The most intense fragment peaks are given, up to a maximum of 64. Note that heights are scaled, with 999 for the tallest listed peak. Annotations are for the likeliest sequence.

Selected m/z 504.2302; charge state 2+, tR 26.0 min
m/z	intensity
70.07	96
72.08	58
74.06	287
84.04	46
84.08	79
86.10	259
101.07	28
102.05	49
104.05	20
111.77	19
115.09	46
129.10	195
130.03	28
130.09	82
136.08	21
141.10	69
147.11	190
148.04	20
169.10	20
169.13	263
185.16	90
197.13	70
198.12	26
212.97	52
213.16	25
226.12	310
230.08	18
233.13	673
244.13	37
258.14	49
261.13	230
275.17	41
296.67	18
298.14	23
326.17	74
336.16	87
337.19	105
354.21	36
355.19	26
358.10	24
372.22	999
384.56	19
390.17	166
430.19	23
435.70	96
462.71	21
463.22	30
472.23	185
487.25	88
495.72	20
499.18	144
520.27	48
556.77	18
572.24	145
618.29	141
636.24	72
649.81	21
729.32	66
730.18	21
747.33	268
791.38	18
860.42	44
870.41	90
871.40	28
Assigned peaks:
ion	m/z
y1 +K	147.11
y2 +Q	275.17
y3 +P	372.22
y4 +D	487.25
y4^2	244.13
y5 +M	618.29
y6 +E	747.33
y7 +L	860.42
b2 +M[+15.9949]L	261.13
b3 +E	390.17
b5 +MD	636.24
y1-18	129.10
y1-17	130.09
y2-17	258.14
y3-18	354.21
y3-17	355.19
y6-18	729.32
b2-64	197.13
b3-64	326.17
b5-64	572.24
a2	233.13
precursor-64^2	472.23
precursor-17^2	495.72
internal PQ-28	198.12
internal PQ	226.12
P immonium	70.07
E-18 immonium	84.04
K-17 immonium	84.08
L/I immonium	86.10
Q immonium	101.07
E immonium	102.05
M immonium	104.05
Candidate peptides: {"M[+15.9949]LEMDPQK": "99%"}
Modifications: oxidation on M1
Theoretical neutral mass: 1006.4464 Da
Precursor mass error: -0.5 ppm
Explained intensity: 72%
Cleavages seen: 7 of 7
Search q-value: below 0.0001
Measured neutral mass: 1006.446 Da

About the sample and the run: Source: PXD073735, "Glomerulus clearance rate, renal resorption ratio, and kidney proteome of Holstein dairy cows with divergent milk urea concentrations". Biological source: Bos taurus. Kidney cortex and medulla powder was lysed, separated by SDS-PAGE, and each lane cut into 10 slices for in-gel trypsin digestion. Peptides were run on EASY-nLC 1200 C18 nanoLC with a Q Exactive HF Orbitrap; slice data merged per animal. Conditions of this sample: strain: German Holstein; material: kidney cortex and medulla; medium: total mixed ration, 15% crude protein. Cleavage enzyme: trypsin. Acquisition instrument: Q Exactive HF.